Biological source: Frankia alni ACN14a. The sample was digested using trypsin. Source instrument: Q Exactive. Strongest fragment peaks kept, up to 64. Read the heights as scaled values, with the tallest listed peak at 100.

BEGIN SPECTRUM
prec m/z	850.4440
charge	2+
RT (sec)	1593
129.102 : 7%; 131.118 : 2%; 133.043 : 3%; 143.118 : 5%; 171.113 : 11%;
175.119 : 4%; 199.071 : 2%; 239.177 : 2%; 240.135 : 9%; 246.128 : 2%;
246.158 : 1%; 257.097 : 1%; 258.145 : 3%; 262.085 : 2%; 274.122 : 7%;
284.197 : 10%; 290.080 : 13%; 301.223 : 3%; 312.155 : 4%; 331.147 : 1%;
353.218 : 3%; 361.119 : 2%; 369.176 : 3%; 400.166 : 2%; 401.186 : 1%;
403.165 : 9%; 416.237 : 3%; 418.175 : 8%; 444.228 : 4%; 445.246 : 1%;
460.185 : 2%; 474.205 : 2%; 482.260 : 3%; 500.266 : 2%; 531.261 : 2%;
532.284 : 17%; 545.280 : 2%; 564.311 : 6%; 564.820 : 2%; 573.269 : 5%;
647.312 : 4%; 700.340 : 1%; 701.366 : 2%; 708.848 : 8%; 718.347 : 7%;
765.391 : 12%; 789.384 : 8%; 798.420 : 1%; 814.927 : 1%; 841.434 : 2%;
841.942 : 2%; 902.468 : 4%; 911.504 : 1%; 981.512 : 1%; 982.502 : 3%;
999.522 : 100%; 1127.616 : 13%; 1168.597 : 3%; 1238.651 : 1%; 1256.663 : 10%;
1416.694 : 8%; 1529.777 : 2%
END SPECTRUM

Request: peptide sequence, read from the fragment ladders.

From precursor m/z 850.4440 and charge 2+, the neutral mass comes to 1698.873 Da.

Series: y; read from: C-terminus; start: water plus a proton (19.018):
y1 175.119: +156.101 = R
y2 246.158: +71.039 = A
y 532.284: +286.126 = an unread stretch
y 647.312: +115.028 = D
y 718.347: +71.035 = A
y 789.384: +71.037 = A
y 902.468: +113.084 = L/I
y 999.522: +97.054 = P
y 1127.616: +128.094 = K
y 1256.663: +129.047 = E
y 1416.694: +160.031 = C(+57.02)
y 1529.777: +113.083 = L/I
Step from the final y ion to the whole peptide (MH+): 170.10 = a gap (could be A + V, or G + L/I, in either order)

b series, N-terminal end first, starting from the mass of a proton (1.007):
b2 171.113: +170.106 = a gap (could be A + V, or G + L/I, in either order)
b3 284.197: +113.084 = L/I
b4 444.228: +160.031 = C(+57.02)
b5 573.269: +129.041 = E
b6 701.366: +128.097 = K
b7 798.420: +97.054 = P
b8 911.504: +113.084 = L/I
b 1168.597: +257.093 = a gap (could be C(+57.02) + P, or E + Q, in either order)

Partial sequence: (170.106 Da)LC(cam)EKPLAAD(286.126 Da)AR. Read L as L or I.

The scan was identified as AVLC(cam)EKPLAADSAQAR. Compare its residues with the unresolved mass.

Gap 170.106 -> AV (170.106)
Gap 286.126 -> SAQ (286.128)
Peptide mass: 1698.872 Da (calculated).

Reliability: near certain, 99%
Peak annotations:
| m/z | ion |
|---|---|
| 175.119 | y1 |
| 246.158 | y2 |
| 532.284 | y5 |
| 647.312 | y6 |
| 718.347 | y7 |
| 789.384 | y8 |
| 902.468 | y9 |
| 999.522 | y10 |
| 500.266 | y10^2 |
| 1127.616 | y11 |
| 564.311 | y11^2 |
| 1256.663 | y12 |
| 1416.694 | y13 |
| 708.848 | y13^2 |
| 1529.777 | y14 |
| 765.391 | y14^2 |
| 814.927 | y15^2 |
| 171.113 | b2 |
| 284.197 | b3 |
| 444.228 | b4 |
| 573.269 | b5 |
| 701.366 | b6 |
| 798.420 | b7 |
| 911.504 | b8 |
| 1168.597 | b11 |
| 700.340 | y7-H2O |
| 981.512 | y10-H2O |
| 982.502 | y10-NH3 |
| 1238.651 | y12-H2O |
| 143.118 | a2 |
| 545.280 | a5 |
| 841.434 | p-H2O^2 |
| 240.135 | int EK-H2O |
| 246.128 | int LC(cam)-CO |
| 258.145 | int EK |
| 262.085 | int C(cam)E-CO |
| 274.122 | int LC(cam) |
| 290.080 | int C(cam)E |
| 353.218 | int PLAA |
| 400.166 | int C(cam)EK-H2O |
| 403.165 | int LC(cam)E |
| 418.175 | int C(cam)EK |
| 531.261 | int LC(cam)EK |
| 133.043 | immonium C(cam) |
| 841.942 | p-H2O^2 M+1 |